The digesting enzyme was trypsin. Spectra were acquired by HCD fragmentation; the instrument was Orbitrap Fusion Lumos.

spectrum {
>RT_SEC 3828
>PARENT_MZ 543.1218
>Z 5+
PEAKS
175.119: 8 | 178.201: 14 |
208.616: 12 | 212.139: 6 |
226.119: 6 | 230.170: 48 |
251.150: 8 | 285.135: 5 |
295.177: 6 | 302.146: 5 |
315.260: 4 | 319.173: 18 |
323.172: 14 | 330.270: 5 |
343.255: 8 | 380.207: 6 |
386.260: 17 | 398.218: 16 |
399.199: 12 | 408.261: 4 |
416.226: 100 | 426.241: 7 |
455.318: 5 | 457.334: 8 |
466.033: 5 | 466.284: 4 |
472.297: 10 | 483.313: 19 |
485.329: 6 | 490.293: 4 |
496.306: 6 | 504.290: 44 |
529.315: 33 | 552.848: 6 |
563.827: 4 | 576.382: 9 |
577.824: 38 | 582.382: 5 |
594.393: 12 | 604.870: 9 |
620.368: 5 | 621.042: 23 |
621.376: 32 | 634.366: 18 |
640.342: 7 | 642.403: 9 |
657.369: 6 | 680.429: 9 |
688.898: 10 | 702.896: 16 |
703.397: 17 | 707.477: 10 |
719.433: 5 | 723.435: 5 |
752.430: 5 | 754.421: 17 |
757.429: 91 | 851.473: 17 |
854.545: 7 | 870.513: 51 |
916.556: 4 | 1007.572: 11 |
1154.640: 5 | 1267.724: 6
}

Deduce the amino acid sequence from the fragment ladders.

The precursor sits at m/z 543.1218 with charge 5+, so the neutral mass is 2710.573 Da.

For the y series, read from the C-terminus and start from water plus a proton (19.018):
y1 175.119: +156.101 = R
y3 319.173: +144.054 = a gap that fits G + S (order open)
y4 416.226: +97.053 = P
y6 657.369: +241.143 = a gap that fits L/I + Q (order open)
y7 754.421: +97.052 = P
y8 851.473: +97.052 = P
From the final y ion to the full peptide (MH+): 1860.11 = an unassigned stretch

The b-ion series, read from the N-terminus, with a start of 1.007 (one proton):
b1 343.255: +342.248 = L/I with the terminal +229.16
b2 472.297: +129.042 = E
b3 529.315: +57.018 = G
b4 642.403: +113.088 = L/I
b5 757.429: +115.026 = D
b6 870.513: +113.084 = L/I
b7 1007.572: +137.059 = H
b8 1154.640: +147.068 = F
b9 1267.724: +113.084 = L/I

Between the cleavages of b 1267.724 and y 851.473, by the precursor mass: 593.39 = an unassigned stretch

Combined: (tmt)-LEGLDLHFL[593.39 Da]PP[241.143 Da]P[144.054 Da]R. These steps give only the mass of each gap. Mass does not tell L from I, so L stands for either.

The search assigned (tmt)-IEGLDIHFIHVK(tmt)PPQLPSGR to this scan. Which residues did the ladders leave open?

593.39: HVK(tmt), 593.385 by calculation
241.143: QL, 241.143 by calculation
144.054: SG, 144.053 by calculation
Total: 2710.569 Da calculated, 2710.573 Da from the precursor.

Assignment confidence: 99%
Interpreted peaks: y1 = 175.119, y3 = 319.173, y4 = 416.226, y4^2 = 208.616, y6 = 657.369, y7 = 754.421, y8 = 851.473, y8^2 = 426.241, y9^2 = 604.870, b1 = 343.255, b2 = 472.297, b3 = 529.315, b4 = 642.403, b5 = 757.429, b6 = 870.513, b7 = 1007.572, b7^2 = 504.290, b8 = 1154.640, b8^2 = 577.824, b9 = 1267.724, b9^2 = 634.366, b10^2 = 702.896, b11^2 = 752.430, b12^3 = 621.042, y3-17 = 302.146, y4-18 = 398.218, y4-17 = 399.199, y6-17 = 640.342, a1 = 315.260, internal-PQ = 226.119, internal-IH = 251.150, internal-HF = 285.135, internal-PPQ = 323.172, internal-K(tmt)P = 455.318, internal-VK(tmt) = 457.334, internal-HVK(tmt) = 594.393, internal-K(tmt)PPQ = 680.429, internal-IHVK(tmt) = 707.477, tag ion = 230.170, b12^3 iso1 = 621.376, b10^2 iso1 = 703.397